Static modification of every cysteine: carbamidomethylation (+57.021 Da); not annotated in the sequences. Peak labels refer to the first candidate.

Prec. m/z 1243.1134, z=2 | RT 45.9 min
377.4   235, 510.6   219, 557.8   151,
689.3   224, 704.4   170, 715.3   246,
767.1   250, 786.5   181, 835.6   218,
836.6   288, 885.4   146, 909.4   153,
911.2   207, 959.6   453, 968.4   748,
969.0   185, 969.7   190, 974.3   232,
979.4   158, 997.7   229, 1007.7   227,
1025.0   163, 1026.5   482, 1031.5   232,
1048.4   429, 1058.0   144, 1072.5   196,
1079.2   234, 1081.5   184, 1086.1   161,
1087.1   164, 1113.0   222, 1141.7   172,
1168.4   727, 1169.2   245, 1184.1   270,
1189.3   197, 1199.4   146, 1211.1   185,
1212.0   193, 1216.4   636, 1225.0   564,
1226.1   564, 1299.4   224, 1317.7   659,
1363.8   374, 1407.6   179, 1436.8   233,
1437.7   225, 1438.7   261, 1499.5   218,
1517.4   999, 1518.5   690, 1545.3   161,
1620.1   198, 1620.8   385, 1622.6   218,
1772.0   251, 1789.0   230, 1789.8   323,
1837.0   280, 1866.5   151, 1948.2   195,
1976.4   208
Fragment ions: 689.3 -> b6-17; 767.1 -> y8; 911.2 -> y10; 968.4 -> y11; 1025.0 -> b21^2+; 1031.5 -> b9-17; 1048.4 -> b9; 1081.5 -> y12; 1168.4 -> y13; 1317.7 -> b12; 1789.8 -> b18; 1837.0 -> y20
First choice: ELYDQGKVDGVISLGGSAGTTIGTF (prob. 0.90)
Molecular formula: C109H173N27O39
Error: -10.5 ppm
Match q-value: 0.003
Species: Acetobacterium wieringae
Precursor neutral mass: 2484.212 Da
Specificity: one end was not made by the enzyme
Residues whose order the peaks leave open: E1-Q5, G6-D9, G10-I12, G16-S17, G19-T21, I22-F25

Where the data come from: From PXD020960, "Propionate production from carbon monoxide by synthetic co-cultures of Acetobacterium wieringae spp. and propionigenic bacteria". The study's record names Acetobacterium wieringae and Anaerotignum neopropionicum DSM 3847. The sample: strain: Acetobacterium wieringae strain JM + Anaerotignum neopropionicum DSM 3847; material: cell pellet; treatment: carbon monoxide with 20 mM acetate; medium: basal medium with 1 mM formate, 0.1 g/L yeast extract, 20 mM acetate, CO/N2/CO2 (50:30:20) headspace; time: day 15; extract: SDS lysate, in-gel trypsin digest; fraction: gel slice 2. The proteins had been digested by trypsin. The mass spectrometer used was LTQ Orbitrap, with CID as the fragmentation method. Fragment masses are of low resolution, good to about 0.5 m/z.